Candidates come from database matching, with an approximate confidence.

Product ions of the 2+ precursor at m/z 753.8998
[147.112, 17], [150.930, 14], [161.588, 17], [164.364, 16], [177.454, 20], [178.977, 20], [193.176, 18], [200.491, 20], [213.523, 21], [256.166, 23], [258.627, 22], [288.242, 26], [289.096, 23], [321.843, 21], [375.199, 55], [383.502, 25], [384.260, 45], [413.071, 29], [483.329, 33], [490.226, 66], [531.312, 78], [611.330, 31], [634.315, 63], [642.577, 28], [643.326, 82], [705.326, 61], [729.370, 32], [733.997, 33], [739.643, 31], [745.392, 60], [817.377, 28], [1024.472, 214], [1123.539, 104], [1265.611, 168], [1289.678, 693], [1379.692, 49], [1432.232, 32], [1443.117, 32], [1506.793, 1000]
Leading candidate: KLAAVTYNGVDNNK
Confidence in the match: 0.90
Modified residues: none | Elemental formula: C65H107N19O22 | Calculated mass: 1505.7838 Da | Error: +0.8 ppm | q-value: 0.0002 | Protein: Septin-7 (Septin7, O55131) | Taxon: Mus musculus | Measured neutral mass: 1505.785 Da
Labelled peaks:
| m/z | ion |
|---|---|
| 147.112 | y(1) |
| 375.199 | y(3) |
| 490.226 | y(4) |
| 1024.472 | y(9) |
| 1123.539 | y(10) |
| 1265.611 | y(12) |
| 384.260 | b(4) |
| 483.329 | b(5) |
| 745.392 | precursor-NH3 2+ |
| 1506.793 | precursor |
| 256.166 | int. LAA |

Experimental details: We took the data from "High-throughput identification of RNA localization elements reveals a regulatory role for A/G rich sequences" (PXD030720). Species of origin: Mus musculus. Sample conditions: material: RNA pull-down eluate from differentiated neuronal cell lysate; extract: desthiobiotinylated RNA affinity purification. Protein cleavage by trypsin. Which instrument? Q Exactive HF. The software merged each recognised isotope cluster into one peak at charge 1.